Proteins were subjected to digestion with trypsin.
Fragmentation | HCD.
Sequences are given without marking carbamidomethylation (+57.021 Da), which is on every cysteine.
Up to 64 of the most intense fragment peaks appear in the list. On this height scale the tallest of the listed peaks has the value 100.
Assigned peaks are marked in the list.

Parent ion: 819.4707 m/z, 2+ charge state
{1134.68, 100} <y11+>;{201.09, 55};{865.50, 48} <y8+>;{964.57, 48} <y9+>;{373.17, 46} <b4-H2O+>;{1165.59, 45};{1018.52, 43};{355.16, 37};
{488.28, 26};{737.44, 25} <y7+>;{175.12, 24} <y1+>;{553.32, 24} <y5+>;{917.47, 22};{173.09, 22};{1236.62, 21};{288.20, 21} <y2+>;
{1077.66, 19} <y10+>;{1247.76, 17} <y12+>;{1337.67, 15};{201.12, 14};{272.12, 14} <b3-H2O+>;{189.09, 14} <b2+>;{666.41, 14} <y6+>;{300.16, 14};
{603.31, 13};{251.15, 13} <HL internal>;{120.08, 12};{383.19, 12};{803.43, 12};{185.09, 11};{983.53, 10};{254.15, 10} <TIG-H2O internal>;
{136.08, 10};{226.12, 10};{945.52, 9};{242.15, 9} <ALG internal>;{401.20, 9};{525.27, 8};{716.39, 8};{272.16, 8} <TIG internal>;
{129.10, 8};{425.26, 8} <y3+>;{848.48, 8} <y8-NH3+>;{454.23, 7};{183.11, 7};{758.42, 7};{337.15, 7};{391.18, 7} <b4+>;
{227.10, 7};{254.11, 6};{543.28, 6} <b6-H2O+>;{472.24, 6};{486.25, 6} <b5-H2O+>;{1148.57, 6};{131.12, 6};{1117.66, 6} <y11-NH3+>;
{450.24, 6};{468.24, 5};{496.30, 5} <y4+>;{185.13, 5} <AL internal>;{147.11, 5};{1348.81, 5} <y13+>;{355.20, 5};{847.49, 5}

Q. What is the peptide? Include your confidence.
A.
  STTTIGLVQALGAHLR | 99%

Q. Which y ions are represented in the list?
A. y1, y2, y3, y4, y5, y6, y7, y8, y9, y10, y11, y12 and y13.

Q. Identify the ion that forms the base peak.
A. The ion y11+ gives the peak at m/z 1134.68; it corresponds to the last 11 residues (GLVQALGAHLR), charge 1+.